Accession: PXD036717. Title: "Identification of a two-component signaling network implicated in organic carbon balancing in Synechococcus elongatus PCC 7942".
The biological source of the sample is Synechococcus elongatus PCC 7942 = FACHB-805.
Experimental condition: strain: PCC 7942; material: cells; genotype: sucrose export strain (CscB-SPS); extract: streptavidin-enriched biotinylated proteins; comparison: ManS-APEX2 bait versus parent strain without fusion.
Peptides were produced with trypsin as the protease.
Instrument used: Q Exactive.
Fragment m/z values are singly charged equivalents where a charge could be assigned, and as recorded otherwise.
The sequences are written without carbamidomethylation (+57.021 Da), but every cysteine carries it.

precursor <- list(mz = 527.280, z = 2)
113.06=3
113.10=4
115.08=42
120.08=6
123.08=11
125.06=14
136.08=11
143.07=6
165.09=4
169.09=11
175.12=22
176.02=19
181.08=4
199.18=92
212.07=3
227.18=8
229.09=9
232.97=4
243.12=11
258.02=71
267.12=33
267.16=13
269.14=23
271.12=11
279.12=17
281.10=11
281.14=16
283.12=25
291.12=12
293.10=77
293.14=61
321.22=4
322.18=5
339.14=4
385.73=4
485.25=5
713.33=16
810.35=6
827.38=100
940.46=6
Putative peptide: LINNNYFR
Confidence: almost certain
Alternatives: none found
Chemical formula: C48H72N14O13
Calculated monoisotopic mass: 1052.5403 Da
Bonds covered: 6 of 7
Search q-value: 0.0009
From protein: NAD(P)H-quinone oxidoreductase subunit H (ndhH, Q31ME6)
Protein positions: 153-160
Organism: Synechococcus elongatus
Stretches of unproven order: none
Labelled peaks:
113.06=3 n/a
113.10=4 n/a
115.08=42 n/a
120.08=6 imm(F)
123.08=11 n/a
125.06=14 n/a
136.08=11 imm(Y)
143.07=6 n/a
165.09=4 n/a
169.09=11 n/a
175.12=22 y1
176.02=19 n/a
181.08=4 n/a
199.18=92 a2
212.07=3 n/a
227.18=8 b2
229.09=9 n/a
232.97=4 n/a
243.12=11 n/a
258.02=71 n/a
267.12=33 n/a
267.16=13 n/a
269.14=23 n/a
271.12=11 n/a
279.12=17 n/a
281.10=11 n/a
281.14=16 n/a
283.12=25 n/a
291.12=12 n/a
293.10=77 n/a
293.14=61 n/a
321.22=4 n/a
322.18=5 y2
339.14=4 n/a
385.73=4 n/a
485.25=5 y3
713.33=16 y5
810.35=6 y6-NH3
827.38=100 y6
940.46=6 y7